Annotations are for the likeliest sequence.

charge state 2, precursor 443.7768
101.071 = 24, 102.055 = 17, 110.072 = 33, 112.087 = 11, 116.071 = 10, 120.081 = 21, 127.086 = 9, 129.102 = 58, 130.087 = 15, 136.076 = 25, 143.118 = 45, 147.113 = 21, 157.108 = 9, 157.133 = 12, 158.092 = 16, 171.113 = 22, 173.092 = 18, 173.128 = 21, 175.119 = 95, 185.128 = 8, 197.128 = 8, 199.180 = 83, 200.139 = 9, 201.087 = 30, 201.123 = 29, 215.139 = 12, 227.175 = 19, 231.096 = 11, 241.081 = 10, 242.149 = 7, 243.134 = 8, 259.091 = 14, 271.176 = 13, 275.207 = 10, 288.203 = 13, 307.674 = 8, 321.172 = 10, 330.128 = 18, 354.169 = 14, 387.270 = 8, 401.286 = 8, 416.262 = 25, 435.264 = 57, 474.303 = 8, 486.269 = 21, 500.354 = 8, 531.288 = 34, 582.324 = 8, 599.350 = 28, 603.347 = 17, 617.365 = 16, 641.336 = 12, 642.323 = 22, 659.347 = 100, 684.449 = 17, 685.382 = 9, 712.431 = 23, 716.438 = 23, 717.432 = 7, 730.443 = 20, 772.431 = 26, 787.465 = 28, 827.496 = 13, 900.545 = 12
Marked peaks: 175.119 y1 +R, 288.203 y2 +L, 401.286 y3 +L, 617.365 y5 +SE, 730.443 y6 +L, 486.269 b4, 599.350 b5 +L, 712.431 b6 +L, 157.108 y1-H2O, 158.092 y1-NH3, 271.176 y2-NH3, 582.324 b5-NH3, 435.264 prec-NH3++, 102.055 imm(E), 112.087 imm(R-NH3)
Possible identities:
* RLSELLR (0.80)
* anything else (0.20)
Neutral mass: 885.539 Da
Further peaks fit a co-eluting peptide: VAEELALEQAKK/3 at m/z 443.59, with 147.113 y1, 171.113 b2, 275.207 y2, 474.303 y4, 603.347 y5, 787.465 y7, 900.545 y8

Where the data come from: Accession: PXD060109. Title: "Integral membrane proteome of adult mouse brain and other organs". Sampled organism(s): Mus musculus. Sample details: genotype: wild type; material: lung; extract: integral membrane fraction (carbonate-extracted); time: adult. The digest was prepared with trypsin.